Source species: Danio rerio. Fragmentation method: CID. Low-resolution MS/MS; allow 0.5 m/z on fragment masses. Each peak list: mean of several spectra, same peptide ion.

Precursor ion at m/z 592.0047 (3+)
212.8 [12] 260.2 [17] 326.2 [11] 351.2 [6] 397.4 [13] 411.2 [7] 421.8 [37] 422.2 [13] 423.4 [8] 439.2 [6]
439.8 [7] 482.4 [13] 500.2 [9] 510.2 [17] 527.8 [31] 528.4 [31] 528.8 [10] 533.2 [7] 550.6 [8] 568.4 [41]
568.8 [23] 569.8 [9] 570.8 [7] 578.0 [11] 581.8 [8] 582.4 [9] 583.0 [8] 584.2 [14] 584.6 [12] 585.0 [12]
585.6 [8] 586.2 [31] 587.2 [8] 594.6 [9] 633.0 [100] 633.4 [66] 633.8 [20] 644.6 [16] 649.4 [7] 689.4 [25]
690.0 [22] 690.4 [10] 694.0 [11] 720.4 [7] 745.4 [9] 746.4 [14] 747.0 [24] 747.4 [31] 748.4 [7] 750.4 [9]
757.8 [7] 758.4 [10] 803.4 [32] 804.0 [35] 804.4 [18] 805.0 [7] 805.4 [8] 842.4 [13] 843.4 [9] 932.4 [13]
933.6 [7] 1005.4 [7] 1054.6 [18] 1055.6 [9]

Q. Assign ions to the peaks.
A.
ion	m/z
y2 +LK	260.2
y6	745.4
y7 +P	842.4
y7^2	421.8
y9 +PD	1054.6
y9^2	527.8
y10^2 +I	584.2
y11^2 +P	633.0
y12^2 +I	689.4
y13^2 +D	747.4
y14^2 +L	803.4
y15^3 +P	568.4
b4	397.4
b5 +I	510.2
b7 +PI	720.4
b9 +PD	932.4
b14^2	758.4
y4-18	500.2
prec-18^3	586.2
b9 isotope	933.6
y9 isotope	1055.6

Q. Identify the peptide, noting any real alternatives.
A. APLDIPIPDPVKEELK
Chance of being right: 0.99

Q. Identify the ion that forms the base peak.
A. The peak at m/z 633.0 is assigned to y11^2, which represents the last 11 residues (PIPDPVKEELK), charge 2+.